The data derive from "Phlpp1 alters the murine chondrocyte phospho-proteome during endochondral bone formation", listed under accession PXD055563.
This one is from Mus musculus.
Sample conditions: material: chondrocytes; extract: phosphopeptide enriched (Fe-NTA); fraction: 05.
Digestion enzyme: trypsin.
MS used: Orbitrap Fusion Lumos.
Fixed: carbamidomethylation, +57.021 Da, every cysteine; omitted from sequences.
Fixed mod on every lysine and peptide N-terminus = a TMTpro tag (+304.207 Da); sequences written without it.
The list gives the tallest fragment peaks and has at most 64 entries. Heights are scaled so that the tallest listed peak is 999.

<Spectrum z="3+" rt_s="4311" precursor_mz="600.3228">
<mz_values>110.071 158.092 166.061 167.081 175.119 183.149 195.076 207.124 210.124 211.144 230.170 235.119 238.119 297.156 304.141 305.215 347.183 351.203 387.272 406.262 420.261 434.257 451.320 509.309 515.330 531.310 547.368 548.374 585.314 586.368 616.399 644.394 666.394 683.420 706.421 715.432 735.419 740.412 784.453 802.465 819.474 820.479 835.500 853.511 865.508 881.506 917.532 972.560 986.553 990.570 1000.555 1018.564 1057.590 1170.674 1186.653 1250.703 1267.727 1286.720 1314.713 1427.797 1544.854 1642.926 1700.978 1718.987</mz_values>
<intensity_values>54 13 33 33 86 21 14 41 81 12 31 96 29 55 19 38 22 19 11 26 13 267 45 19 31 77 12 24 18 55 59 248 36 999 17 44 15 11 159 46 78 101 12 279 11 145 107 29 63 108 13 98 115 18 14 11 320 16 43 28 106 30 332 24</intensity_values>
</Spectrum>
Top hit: EPLAS(ph)PHPAQLVR
P(correct): 99%
Precursor mass error: +0.1 ppm
Intensity explained: 70%
Taxon: Mus musculus
Neutral mass: 1797.947 Da
Residues whose order the peaks leave open: L11-V12
Peak identities:
175.119  y1 +R
387.272  y3 +LV
515.330  y4 +Q
586.368  y5 +A
683.420  y6 +P
820.479  y7 +H
917.532  y8 +P
434.257  b1 +E
531.310  b2 +P
644.394  b3 +L
715.432  b4 +A
158.092  y1-NH3
666.394  y6-NH3
986.553  y9-H3PO4
1057.590  y10-H3PO4
1170.674  y11-H3PO4
1267.727  y12-H3PO4
784.453  b5-H3PO4
881.506  b6-H3PO4
1018.564  b7-H3PO4
1186.653  b9-H3PO4
1314.713  b10-H3PO4
1427.797  b11-H3PO4
406.262  a1
616.399  a3
183.149  internal-PL-CO
207.124  internal-PH-CO
211.144  internal-PL
235.119  internal-PH
297.156  internal-PAQ
509.309  internal-PAQLV
110.071  imm H
305.215  cleaved tag